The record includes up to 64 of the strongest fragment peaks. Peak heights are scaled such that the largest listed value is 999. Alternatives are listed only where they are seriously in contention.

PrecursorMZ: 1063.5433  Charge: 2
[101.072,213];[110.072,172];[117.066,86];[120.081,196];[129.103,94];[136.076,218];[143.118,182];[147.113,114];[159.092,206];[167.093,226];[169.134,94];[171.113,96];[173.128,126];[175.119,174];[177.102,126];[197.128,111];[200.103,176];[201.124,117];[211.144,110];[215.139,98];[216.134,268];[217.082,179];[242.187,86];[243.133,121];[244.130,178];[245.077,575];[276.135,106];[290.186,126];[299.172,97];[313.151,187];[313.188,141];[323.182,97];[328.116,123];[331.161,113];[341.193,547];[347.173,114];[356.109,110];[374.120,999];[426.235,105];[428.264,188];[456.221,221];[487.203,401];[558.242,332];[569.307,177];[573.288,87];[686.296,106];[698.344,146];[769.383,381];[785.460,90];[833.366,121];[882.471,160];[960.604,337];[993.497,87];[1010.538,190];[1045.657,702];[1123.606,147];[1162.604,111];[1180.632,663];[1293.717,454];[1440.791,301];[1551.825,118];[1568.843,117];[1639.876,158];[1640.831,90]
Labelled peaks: 147.113 (y1) | 341.193 (y2) | 456.221 (y3) | 569.307 (y4) | 698.344 (y5) | 769.383 (y6) | 882.471 (y7) | 1010.538 (y8) | 1123.606 (y9) | 1180.632 (y10) | 1293.717 (y11) | 1440.791 (y12) | 1568.843 (y13) | 1639.876 (y14) | 245.077 (b2) | 374.120 (b3) | 487.203 (b4) | 558.242 (b5) | 686.296 (b6) | 833.366 (b7) | 129.103 (y1-H2O) | 323.182 (y2-H2O) | 993.497 (y8-NH3) | 1551.825 (y13-NH3) | 356.109 (b3-H2O) | 217.082 (a2) | 143.118 (int(LG-CO)) | 171.113 (int(LG)) | 200.103 (int(AQ)) | 215.139 (int(EL-CO)) | 243.133 (int(EL)) | 276.135 (int(QF)) | 299.172 (int(GLQ)) | 313.188 (int(LAQ)) | 347.173 (int(AQF)) | 101.072 (Imm-Q) | 110.072 (Imm-H) | 120.081 (Imm-F)
Proposed sequence: DEELAQFLGLQIAELDH[Carbamidomethyl]K
How sure: 90%
Modified residues: carbamidomethylation on H17
Mass error: +1.4 ppm
Explained intensity: 66%
Cleavages seen: 16 of 17
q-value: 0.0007
Source protein: Phenazine biosynthesis protein PhzF (A1356_00395, A0A177P8X2)

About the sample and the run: The sample under study is from Methylomonas sp. Experimental condition: strain: DH-1; material: cells; medium: nitrate mineral salts medium with 20% methane. enzyme=trypsin. Peptides were fragmented with HCD and the spectra were recorded on Q Exactive Plus.